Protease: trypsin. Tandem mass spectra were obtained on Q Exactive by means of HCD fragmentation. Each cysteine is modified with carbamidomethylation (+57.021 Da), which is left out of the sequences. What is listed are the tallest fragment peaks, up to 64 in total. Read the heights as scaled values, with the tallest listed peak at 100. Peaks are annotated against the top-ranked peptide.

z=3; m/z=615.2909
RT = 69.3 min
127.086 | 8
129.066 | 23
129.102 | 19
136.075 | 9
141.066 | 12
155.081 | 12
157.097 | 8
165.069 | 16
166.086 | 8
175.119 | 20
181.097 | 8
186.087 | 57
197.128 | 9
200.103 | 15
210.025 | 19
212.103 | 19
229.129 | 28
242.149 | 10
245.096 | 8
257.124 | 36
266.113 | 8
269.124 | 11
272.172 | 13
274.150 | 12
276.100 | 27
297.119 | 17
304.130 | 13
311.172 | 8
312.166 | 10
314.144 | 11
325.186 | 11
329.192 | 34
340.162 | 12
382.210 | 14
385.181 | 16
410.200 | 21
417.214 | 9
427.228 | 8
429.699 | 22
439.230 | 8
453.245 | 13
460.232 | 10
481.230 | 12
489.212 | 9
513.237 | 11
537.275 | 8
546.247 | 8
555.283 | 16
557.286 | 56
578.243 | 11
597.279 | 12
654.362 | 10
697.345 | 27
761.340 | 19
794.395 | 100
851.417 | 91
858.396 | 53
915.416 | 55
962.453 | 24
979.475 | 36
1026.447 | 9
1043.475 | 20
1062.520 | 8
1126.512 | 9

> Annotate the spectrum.
175.119 y1, 272.172 y2, 329.192 y3, 460.232 y4, 557.286 y5, 761.340 y7, 858.396 y8, 429.699 y8(2+), 915.416 y9, 1043.475 y10, 129.066 b2, 186.087 b3, 257.124 b4, 385.181 b5, 555.283 b7, 654.362 b8, 312.166 y3-NH3, 597.279 y6-NH3, 697.345 y7-CH4SO, 794.395 y8-CH4SO, 851.417 y9-CH4SO, 979.475 y10-CH4SO, 1026.447 y10-NH3, 1126.512 y11-CH4SO, 537.275 b7-H2O, 229.129 a4, 304.130 int(GVM(ox)), 314.144 int(GGAQ), 417.214 int(LGVM(ox))

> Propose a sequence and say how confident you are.
AGGAQLGVM(ox)QGPM(ox)GPMGPR
Confidence in the match: high, 99%
Could also be: none close